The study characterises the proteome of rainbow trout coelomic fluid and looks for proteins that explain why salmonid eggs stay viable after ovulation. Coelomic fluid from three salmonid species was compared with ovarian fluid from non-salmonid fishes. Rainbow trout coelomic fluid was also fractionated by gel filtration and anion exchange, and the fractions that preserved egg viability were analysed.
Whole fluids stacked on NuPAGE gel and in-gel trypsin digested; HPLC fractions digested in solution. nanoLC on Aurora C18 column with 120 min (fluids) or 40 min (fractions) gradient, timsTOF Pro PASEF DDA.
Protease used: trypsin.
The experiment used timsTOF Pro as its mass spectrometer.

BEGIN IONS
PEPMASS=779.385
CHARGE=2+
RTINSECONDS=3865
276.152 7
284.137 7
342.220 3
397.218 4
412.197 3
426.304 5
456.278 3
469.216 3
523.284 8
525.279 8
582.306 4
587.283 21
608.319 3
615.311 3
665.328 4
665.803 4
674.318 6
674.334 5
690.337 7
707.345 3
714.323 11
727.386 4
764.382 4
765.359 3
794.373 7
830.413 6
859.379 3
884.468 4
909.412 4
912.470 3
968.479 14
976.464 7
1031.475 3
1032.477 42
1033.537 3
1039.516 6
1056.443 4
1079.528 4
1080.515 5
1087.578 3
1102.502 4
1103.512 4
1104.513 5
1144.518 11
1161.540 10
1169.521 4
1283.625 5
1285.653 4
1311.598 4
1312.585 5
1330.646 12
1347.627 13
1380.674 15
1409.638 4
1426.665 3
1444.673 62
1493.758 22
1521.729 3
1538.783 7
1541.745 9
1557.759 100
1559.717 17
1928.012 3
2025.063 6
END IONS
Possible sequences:
1) IPWQGPDDM(ox)LLEK | near certain, 99%
Modifications: oxidation on M9 | Elemental formula: C70H108N16O22S | Calculated monoisotopic mass: 1556.7545 Da | Intensity explained: 52% | Source protein: Serotransferrin (TF, Q8JHD1) | Residues: 146-158
Annotated peaks:
* 276.152 = y2+
* 764.382 = y6+
* 976.464 = y8+
* 1161.540 = y10+
* 1347.627 = y11+
* 674.318 = y11++
* 1444.673 = y12+
* 397.218 = b3+
* 525.279 = b4+
* 582.306 = b5+
* 794.373 = b7+
* 909.412 = b8+
* 1056.443 = b9+
* 1169.521 = b10+
* 912.470 = y8-CH4SO+
* 1144.518 = y10-NH3+
* 1283.625 = y11-CH4SO+
* 665.803 = y11-NH3++
* 1380.674 = y12-CH4SO+
* 1426.665 = y12-H2O+
* 714.323 = y12-NH3++
* 1557.759 = precursor+
* 412.197 = int. PWQ
* 469.216 = int. PWQG